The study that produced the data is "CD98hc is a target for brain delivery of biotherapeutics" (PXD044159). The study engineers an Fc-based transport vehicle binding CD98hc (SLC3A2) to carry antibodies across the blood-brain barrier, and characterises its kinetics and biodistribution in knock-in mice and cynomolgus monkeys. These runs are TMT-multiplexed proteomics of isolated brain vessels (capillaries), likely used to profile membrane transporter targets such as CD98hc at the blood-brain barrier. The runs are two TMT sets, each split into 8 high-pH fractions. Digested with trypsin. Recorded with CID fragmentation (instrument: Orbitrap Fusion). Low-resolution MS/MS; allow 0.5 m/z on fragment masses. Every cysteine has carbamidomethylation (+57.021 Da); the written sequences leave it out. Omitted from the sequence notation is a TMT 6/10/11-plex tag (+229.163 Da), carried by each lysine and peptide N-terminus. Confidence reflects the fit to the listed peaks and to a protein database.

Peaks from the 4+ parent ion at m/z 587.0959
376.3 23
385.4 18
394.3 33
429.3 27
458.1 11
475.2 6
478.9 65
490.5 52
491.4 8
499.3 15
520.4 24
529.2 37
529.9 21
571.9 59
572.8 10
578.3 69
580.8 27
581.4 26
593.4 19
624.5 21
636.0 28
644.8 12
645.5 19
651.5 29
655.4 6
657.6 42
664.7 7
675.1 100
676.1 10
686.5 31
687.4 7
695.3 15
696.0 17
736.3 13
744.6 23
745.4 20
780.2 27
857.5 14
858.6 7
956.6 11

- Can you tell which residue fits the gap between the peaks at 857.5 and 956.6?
  The interval measures 99.1 and matches valine (V), residue mass 99.1.

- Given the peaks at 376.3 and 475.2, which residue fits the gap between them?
  Between the peaks lies a gap of 98.9, matching valine (V), for which the residue mass is 99.1.

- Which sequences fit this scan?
  QPAAFIVTQYPLPNTVK - secure

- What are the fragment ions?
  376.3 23 y(1)
385.4 18 none
394.3 33 y(5) 2+
429.3 27 none
458.1 11 none
475.2 6 y(2)
478.9 65 b(7) 2+
490.5 52 none
491.4 8 none
499.3 15 y(7) 2+
520.4 24 b(8)-H2O 2+
529.2 37 b(8) 2+
529.9 21 none
571.9 59 none
572.8 10 none
578.3 69 none
580.8 27 y(8) 2+
581.4 26 none
593.4 19 b(9) 2+
624.5 21 none
636.0 28 y(9)-H2O 2+
644.8 12 y(9) 2+
645.5 19 none
651.5 29 none
655.4 6 none
657.6 42 none
664.7 7 none
675.1 100 b(10) 2+
676.1 10 none
686.5 31 none
687.4 7 none
695.3 15 y(10) 2+
696.0 17 none
736.3 13 none
744.6 23 none
745.4 20 none
780.2 27 b(12) 2+
857.5 14 b(6)
858.6 7 b(6) M+1
956.6 11 b(7)